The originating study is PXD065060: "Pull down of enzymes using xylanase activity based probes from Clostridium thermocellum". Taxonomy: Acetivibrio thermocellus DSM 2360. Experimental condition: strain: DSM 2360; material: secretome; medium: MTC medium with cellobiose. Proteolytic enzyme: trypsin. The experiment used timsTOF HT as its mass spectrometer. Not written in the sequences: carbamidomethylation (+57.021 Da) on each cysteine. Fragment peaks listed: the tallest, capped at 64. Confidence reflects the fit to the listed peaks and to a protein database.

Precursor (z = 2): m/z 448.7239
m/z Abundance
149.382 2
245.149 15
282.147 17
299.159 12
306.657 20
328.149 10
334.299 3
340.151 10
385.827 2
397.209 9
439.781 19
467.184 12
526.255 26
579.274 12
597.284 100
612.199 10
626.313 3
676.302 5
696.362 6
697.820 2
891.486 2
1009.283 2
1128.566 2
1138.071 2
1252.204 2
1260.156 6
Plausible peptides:
  EAVAESYK | 0.99
Molecular formula: C39H61N9O15
Mass error: +5.1 ppm
Source protein: 2,3-bisphosphoglycerate-independent phosphoglycerate mutase (gpmI, A3DBQ2)
Position in protein: 218-225
Taxon: Acetivibrio thermocellus
Observed mass: 895.433 Da
Peaks accounted for:
y5 597.284
y4 526.255
b3-18 282.147
y5-18 579.274
y3 397.209
y6 696.362